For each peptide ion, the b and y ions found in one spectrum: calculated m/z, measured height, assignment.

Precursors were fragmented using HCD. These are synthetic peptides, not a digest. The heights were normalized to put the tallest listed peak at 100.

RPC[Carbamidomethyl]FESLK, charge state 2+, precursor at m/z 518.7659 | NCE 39
147.113 <89>(y1+)  254.161 <21>(b2+)  260.197 <16>(y2+)  347.229 <14>(y3+)  389.171 <3>(b6++)  414.192 <23>(b3+)
440.715 <3>(y7++)  561.260 <28>(b4+)  690.303 <73>(b5+)  777.335 <100>(b6+)  880.423 <3>(y7+)  890.419 <17>(b7+)

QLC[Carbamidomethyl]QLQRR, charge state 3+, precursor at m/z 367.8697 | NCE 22
175.119 <17>(y1+)  230.143 <6>(y3++)  242.150 <6>(b2+)  286.685 <16>(y4++)  350.714 <41>(y5++)  430.730 <100>(y6++)
464.245 <4>(b7++)  487.272 <18>(y7++)

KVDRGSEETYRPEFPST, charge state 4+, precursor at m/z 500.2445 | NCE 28
120.066 <59>(y1+)  207.098 <6>(y2+)  228.171 <1>(b2+)  304.150 <7>(y3+)  386.701 <1>(b7++)  441.221 <2>(b11+++)
451.219 <5>(y4+)  451.222 <5>(b8++)  501.746 <3>(b9++)  516.586 <50>(b13+++)  565.609 <100>(b14+++)  597.960 <4>(b15+++)
626.971 <11>(b16+++)  774.376 <34>(b13++)  847.910 <51>(b14++)

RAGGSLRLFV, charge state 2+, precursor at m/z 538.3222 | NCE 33
118.086 <55>(y1+)  265.155 <45>(y2+)  349.706 <100>(b7++)  406.248 <13>(b8++)  429.220 <24>(b5+)  479.783 <49>(b9++)
534.340 <4>(y4+)  542.305 <30>(b6+)  647.424 <7>(y5+)  734.456 <5>(y6+)  791.477 <5>(y7+)  848.499 <45>(y8+)
919.536 <82>(y9+)

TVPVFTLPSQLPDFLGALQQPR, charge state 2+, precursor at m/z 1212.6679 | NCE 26
175.119 <2>(y1+)  201.123 <2>(b2+)  272.172 <12>(y2+)  298.176 <2>(b3+)  397.245 <6>(b4+)  400.230 <3>(y3+)
528.289 <6>(y4+)  544.313 <3>(b5+)  641.373 <21>(y5+)  645.361 <3>(b6+)  758.445 <7>(b7+)  769.432 <11>(y7+)
833.949 <12>(y15++)  890.491 <5>(y16++)  1029.584 <10>(y9+)  1112.610 <8>(y20++)  1241.664 <51>(y11+)  1354.748 <11>(y12+)
1569.838 <6>(y14+)  1666.891 <100>(y15+)  1779.975 <8>(y16+)  1881.023 <3>(y17+)

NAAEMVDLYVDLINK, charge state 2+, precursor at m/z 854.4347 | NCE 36
147.113 <17>(y1+)  186.087 <100>(b2+)  257.124 <60>(b3+)  261.156 <48>(y2+)  374.240 <26>(y3+)  386.167 <54>(b4+)
487.324 <30>(y4+)  517.208 <16>(b5+)  602.351 <36>(y5+)  701.419 <20>(y6+)  864.483 <24>(y7+)  977.567 <16>(y8+)
1092.594 <18>(y9+)  1191.662 <14>(y10+)  1322.702 <14>(y11+)

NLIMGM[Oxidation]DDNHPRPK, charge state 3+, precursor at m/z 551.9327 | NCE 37
147.113 <13>(y1+)  228.134 <45>(b2+)  244.166 <18>(y2+)  341.218 <25>(b3+)  374.714 <3>(y6++)  400.267 <4>(y3+)
432.228 <8>(y7++)  489.741 <5>(y8++)  497.319 <100>(y4+)  563.259 <3>(y9++)  591.770 <25>(y10++)  634.378 <17>(y5+)
657.290 <24>(y11++)  713.832 <14>(y12++)  748.421 <22>(y6+)  863.448 <14>(y7+)  978.475 <14>(y8+)  1182.532 <4>(y10+)

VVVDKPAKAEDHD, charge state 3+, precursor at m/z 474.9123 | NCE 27
134.045 <1>(y1+)  199.144 <20>(b2+)  271.104 <3>(y2+)  298.213 <1>(b3+)  357.656 <1>(y6++)  386.131 <2>(y3+)
413.239 <1>(b4+)  441.701 <3>(y8++)  505.749 <17>(y9++)  515.173 <1>(y4+)  563.262 <13>(y10++)  586.210 <4>(y5+)
612.796 <100>(y11++)  662.331 <26>(y12++)  714.305 <1>(y6+)  785.342 <1>(y7+)  882.395 <13>(y8+)  1010.490 <1>(y9+)
1125.517 <1>(y10+)

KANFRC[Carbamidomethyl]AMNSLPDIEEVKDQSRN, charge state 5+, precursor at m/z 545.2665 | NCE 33
133.061 <95>(y1+)  200.139 <3>(b2+)  289.162 <4>(y2+)  374.191 <8>(y6++)  376.194 <9>(y3+)  389.195 <1>(b6++)
394.183 <11>(b10+++)  423.725 <11>(y7++)  424.713 <13>(b7++)  464.229 <9>(b12+++)  477.235 <54>(y12+++)  488.246 <6>(y8++)
490.234 <26>(b8++)  504.252 <21>(y4+)  547.255 <52>(b9++)  590.771 <93>(b10++)  609.310 <30>(y10++)  619.279 <25>(y5+)
647.313 <18>(b11++)  659.317 <4>(b17+++)  666.823 <28>(y11++)  715.350 <100>(y12++)  747.374 <22>(y6+)  753.353 <5>(b13++)
846.443 <11>(y7+)  975.485 <8>(y8+)  1104.528 <7>(y9+)

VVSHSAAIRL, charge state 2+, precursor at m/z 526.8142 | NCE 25
132.102 <1>(y1+)  199.144 <14>(b2+)  286.176 <3>(b3+)  288.203 <4>(y2+)  384.230 <24>(y7++)  401.287 <2>(y3+)
423.235 <9>(b4+)  427.746 <100>(y8++)  461.267 <9>(b9++)  472.324 <6>(y4+)  477.280 <17>(y9++)  510.267 <7>(b5+)
543.361 <13>(y5+)  581.304 <2>(b6+)  630.393 <27>(y6+)  652.341 <2>(b7+)  765.425 <2>(b8+)  767.452 <6>(y7+)
854.484 <28>(y8+)  953.553 <1>(y9+)

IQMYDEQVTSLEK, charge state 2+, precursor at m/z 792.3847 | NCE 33
147.113 <7>(y1+)  242.150 <100>(b2+)  276.155 <8>(y2+)  373.190 <12>(b3+)  389.239 <6>(y3+)  476.271 <19>(y4+)
577.319 <31>(y5+)  606.293 <1>(y10++)  671.813 <1>(y11++)  676.388 <14>(y6+)  735.843 <1>(y12++)  780.323 <1>(b6+)
804.446 <8>(y7+)  908.382 <1>(b7+)  933.489 <11>(y8+)  1007.450 <1>(b8+)  1048.516 <21>(y9+)  1211.579 <23>(y10+)
1342.620 <37>(y11+)  1437.657 <1>(b12+)  1470.678 <1>(y12+)

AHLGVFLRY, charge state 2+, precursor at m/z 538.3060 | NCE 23
182.081 <2>(y1+)  209.103 <83>(b2+)  322.187 <53>(b3+)  338.182 <2>(y2+)  379.209 <5>(b4+)  447.769 <13>(b8++)
451.266 <2>(y3+)  478.277 <11>(b5+)  502.787 <25>(y8++)  598.335 <17>(y4+)  625.346 <3>(b6+)  697.403 <7>(y5+)
738.430 <2>(b7+)  754.425 <80>(y6+)  867.509 <100>(y7+)

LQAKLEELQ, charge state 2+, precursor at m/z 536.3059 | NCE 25
147.076 <100>(y1+)  242.150 <43>(b2+)  260.160 <27>(y2+)  313.187 <7>(b3+)  389.203 <3>(y3+)  406.729 <7>(b7++)
441.282 <3>(b4+)  463.271 <13>(b8++)  479.764 <5>(y8++)  554.366 <5>(b5+)  631.330 <2>(y5+)  683.409 <12>(b6+)
759.425 <9>(y6+)  812.451 <49>(b7+)  830.462 <86>(y7+)  925.535 <87>(b8+)  958.520 <8>(y8+)

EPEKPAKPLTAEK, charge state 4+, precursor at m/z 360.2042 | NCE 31
147.113 <64>(y1+)  174.100 <6>(y3++)  227.103 <9>(b2+)  276.155 <32>(y2+)  318.859 <9>(y9+++)  329.692 <13>(y6++)
347.193 <73>(y3+)  393.740 <6>(y7++)  448.240 <47>(y4+)  477.785 <34>(y9++)  561.324 <18>(y5+)  658.377 <100>(y6+)
786.472 <12>(y7+)  857.509 <19>(y8+)